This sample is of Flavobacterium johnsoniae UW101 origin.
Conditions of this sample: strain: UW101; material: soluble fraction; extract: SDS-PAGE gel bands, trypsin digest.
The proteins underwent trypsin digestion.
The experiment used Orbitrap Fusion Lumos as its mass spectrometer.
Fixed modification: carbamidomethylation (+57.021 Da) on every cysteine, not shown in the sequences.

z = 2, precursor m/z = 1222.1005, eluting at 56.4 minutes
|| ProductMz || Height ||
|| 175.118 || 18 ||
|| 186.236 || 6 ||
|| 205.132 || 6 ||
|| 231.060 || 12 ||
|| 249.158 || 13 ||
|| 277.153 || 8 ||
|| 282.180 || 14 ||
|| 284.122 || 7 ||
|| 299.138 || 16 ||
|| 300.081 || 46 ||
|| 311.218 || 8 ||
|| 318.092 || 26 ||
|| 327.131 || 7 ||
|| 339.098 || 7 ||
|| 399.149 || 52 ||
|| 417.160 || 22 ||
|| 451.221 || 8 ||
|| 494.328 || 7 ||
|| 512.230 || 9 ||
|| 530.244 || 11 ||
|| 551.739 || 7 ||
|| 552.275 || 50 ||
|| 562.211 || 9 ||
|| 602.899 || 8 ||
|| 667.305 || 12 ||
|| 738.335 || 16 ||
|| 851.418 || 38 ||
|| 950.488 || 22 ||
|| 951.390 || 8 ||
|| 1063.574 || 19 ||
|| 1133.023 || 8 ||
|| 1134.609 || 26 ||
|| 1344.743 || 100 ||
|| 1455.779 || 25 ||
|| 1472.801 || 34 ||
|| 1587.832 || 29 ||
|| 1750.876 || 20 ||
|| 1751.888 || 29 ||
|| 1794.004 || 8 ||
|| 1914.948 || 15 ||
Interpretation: DDSVLYYDQPIALVIADTFER, 99%
PTMs: none
Chemical formula: C111H167N25O37
Calculated monoisotopic mass: 2442.1955 Da
Error: -3.7 ppm
Intensity explained: 88%
Bonds covered: 17 of 20
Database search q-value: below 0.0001
Protein match: Xanthine dehydrogenase, molybdenum binding subunit apoprotein (Fjoh_4200, A5FC64)
Species: Flavobacterium johnsoniae
Order taken from the database: P10-I11, F19-E20
Fragment annotation:
mz,ion
175.118,y1
231.060,b2
249.158,int(LY-CO)
277.153,int(LY)
282.180,int(PIA)
299.138,int(YY-CO)
300.081,b3-H2O
318.092,b3
327.131,int(YY)
399.149,b4-H2O
417.160,b4
451.221,y3
494.328,int(PIALV)
512.230,b5-H2O
530.244,b5
552.275,y4
667.305,y5
738.335,y6
851.418,y7
950.488,y8
1063.574,y9
1134.609,y10
1344.743,y12
1455.779,y13-NH3
1472.801,y13
1587.832,y14
1750.876,y15
1751.888,y15 isotope